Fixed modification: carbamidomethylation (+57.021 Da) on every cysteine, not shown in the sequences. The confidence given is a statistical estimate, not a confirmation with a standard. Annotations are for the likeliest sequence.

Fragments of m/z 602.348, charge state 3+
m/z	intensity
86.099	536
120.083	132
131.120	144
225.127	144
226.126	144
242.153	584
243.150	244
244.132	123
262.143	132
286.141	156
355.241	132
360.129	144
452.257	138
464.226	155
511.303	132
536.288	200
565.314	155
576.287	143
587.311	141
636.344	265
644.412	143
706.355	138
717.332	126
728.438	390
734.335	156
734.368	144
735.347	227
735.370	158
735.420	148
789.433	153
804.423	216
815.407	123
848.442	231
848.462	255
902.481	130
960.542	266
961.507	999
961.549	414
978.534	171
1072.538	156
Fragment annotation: imm(L/I) at 86.099, internal LGA at 242.153, internal SVG at 244.132, b10-H2O++ at 452.257, b6 at 565.314, b7 at 636.344, y7 at 728.438, b8 at 735.420, b9-H2O at 804.423, b11-H2O at 960.542, b11 at 978.534
First choice: HSVLGAAVSVGVPQGVSLK
Estimated confidence: fairly confident
Elemental formula: C80H137N23O24
Calculated mass: 1804.0207 Da
Backbone bonds with an ion: 5 of 18
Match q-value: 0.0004
Source protein: DnaJ homolog subfamily C member 11 (DNAJC11, Q9NVH1)
Precursor neutral mass: 1804.022 Da
Order taken from the database: H1-A6, S9-G11, P13-K19

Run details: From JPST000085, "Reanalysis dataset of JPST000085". Organism of origin: Homo sapiens. Recorded for this sample: strain: 585A1 induced pluripotent stem cell line; material: cells. For digestion, trypsin was used. For these measurements the instrument was TripleTOF 5600.